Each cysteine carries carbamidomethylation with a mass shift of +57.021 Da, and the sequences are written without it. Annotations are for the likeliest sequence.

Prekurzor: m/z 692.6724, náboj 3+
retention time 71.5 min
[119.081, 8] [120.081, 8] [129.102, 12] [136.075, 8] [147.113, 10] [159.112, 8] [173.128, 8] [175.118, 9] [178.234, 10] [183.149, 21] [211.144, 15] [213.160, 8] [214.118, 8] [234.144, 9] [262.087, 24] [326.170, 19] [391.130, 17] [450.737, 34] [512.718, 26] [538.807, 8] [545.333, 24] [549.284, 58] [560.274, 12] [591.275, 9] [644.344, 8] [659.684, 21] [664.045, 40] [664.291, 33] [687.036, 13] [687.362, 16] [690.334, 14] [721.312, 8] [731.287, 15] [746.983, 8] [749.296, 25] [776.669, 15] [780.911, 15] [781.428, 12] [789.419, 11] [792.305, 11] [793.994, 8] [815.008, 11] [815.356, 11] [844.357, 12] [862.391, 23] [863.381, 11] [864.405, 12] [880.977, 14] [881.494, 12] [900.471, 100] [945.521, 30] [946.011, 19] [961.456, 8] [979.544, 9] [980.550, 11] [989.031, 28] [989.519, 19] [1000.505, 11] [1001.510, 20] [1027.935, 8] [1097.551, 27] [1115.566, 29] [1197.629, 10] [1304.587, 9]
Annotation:
129.10,y1-H2O
147.11,y1
234.14,y2
262.09,b2
391.13,b3
450.74,y8++
545.33,y5
549.28,y10-H2O++
731.29,b7-H2O
749.30,b7
844.36,b8-H2O
862.39,b8
900.47,y8
961.46,b9
1001.51,y9
1097.55,y10-H2O
1115.57,y10
Shortlist:
1. TCEMGGLLVNTPEEPTLSK 99%
Precursor error: +1.9 ppm | Observed mass: 2074.995 Da | Stretches of unproven order: T1-C2, M4-L7, P12-E14, P15-L17

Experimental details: Digest: trypsin. Precursors were fragmented using HCD; instrument: Orbitrap Fusion Lumos.